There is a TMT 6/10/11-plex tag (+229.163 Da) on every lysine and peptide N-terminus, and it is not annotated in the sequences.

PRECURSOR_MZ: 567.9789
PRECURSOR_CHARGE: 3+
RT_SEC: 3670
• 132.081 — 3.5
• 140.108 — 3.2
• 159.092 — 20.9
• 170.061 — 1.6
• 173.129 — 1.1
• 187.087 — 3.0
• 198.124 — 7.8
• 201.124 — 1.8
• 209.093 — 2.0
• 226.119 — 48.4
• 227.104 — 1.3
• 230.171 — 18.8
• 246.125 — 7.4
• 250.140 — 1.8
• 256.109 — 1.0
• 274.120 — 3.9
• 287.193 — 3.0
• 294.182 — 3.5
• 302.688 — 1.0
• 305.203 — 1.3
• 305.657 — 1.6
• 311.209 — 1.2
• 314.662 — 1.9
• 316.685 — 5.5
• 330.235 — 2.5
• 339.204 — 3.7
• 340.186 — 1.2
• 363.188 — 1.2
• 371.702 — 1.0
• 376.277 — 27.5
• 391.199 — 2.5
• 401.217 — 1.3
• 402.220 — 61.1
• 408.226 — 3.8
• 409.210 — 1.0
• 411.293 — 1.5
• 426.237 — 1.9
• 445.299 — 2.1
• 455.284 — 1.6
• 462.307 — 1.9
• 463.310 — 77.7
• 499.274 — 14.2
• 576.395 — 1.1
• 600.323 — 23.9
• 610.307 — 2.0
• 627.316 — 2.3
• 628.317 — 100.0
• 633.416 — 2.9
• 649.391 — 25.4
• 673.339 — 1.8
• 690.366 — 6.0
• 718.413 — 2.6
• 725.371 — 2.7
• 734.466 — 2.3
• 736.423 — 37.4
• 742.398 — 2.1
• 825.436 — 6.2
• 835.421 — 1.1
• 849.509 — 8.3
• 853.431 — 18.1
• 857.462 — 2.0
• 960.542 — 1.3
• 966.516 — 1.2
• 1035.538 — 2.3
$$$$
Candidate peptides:
  GDPEPQISWSK (very high)
Modified residues: only the fixed ones | Formula: C71[13C]8H122N16[15N]2O23 | Cleavages seen: 10 of 10 | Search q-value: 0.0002 | Measured neutral mass: 1700.915 Da | Order not fixed by the main ion series: none
Fragment matches:
- W immonium, 159.092
- int(IS-28), 173.129
- int(PQ-28), 198.124
- int(IS), 201.124
- int(PE-18), 209.093
- int(PQ), 226.119
- int(PE), 227.104
- intact tag, 230.171
- int(SW-28), 246.125
- int(SW-18), 256.109
- int(SW), 274.120
- b1, 287.193
- y3-17(2+), 316.685
- int(PQI), 339.204
- y1, 376.277
- b2, 402.220
- int(PQIS), 426.237
- y2-18, 445.299
- y2, 463.310
- b3, 499.274
- a4, 600.323
- b4-18, 610.307
- b4, 628.317
- y3, 649.391
- y4-18, 718.413
- b5, 725.371
- y4, 736.423
- a6, 825.436
- b6-18, 835.421
- y5, 849.509
- b6, 853.431
- y6-17, 960.542
- b7, 966.516
- b8-18, 1035.538

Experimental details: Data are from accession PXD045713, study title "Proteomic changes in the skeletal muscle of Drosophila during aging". The analysed material came from Drosophila melanogaster. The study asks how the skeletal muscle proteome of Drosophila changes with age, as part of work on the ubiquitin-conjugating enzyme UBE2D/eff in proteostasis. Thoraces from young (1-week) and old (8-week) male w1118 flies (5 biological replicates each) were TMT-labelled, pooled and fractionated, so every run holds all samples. Recorded for this sample: run type: fraction series; strain: w1118; material: thorax (skeletal muscle), male; mixed conditions: age 1 week and 8 weeks; fraction: 14. Peptides were generated by digestion with trypsin. MS2 spectra: HCD, acquired on Orbitrap Fusion.